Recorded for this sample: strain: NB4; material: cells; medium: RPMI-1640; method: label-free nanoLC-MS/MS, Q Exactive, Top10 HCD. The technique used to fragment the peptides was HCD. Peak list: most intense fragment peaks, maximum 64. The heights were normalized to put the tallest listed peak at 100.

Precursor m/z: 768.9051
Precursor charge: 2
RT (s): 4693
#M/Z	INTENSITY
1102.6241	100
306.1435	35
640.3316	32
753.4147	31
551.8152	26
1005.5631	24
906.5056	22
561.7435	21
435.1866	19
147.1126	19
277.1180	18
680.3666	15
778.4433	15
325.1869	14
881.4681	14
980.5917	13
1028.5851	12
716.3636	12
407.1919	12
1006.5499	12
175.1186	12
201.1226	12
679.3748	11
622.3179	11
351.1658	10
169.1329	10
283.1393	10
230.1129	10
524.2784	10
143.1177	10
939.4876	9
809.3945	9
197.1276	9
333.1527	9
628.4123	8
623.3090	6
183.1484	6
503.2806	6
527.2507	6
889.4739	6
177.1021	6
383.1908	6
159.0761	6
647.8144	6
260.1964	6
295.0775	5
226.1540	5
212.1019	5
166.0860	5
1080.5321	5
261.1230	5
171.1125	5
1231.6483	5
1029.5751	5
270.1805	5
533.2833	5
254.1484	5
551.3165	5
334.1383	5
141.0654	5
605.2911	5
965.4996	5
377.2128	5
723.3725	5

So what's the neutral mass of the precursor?
The calculation (m/z − 1.00728) × 2 returns 1535.796 Da.

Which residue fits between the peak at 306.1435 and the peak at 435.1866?
The spacing of 129.0431 matches glutamate (E), whose residue mass is 129.0426.

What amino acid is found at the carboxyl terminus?
Residue: lysine (K).

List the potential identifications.
TGFEPVQVQQYIK, probability 0.99

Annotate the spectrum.
- b2-H2O, 141.0654
- y1, 147.1126
- b2, 159.0761
- int. PV-CO, 169.1329
- int. PV, 197.1276
- y2, 260.1964
- int. FE, 277.1180
- b3, 306.1435
- int. PVQ, 325.1869
- int. GFE, 334.1383
- a4, 407.1919
- b4, 435.1866
- y4, 551.3165
- y9^2, 551.8152
- y5, 679.3748
- int. PVQVQQ, 680.3666
- y6, 778.4433
- y7-NH3, 889.4739
- y7, 906.5056
- y8, 1005.5631
- y9, 1102.6241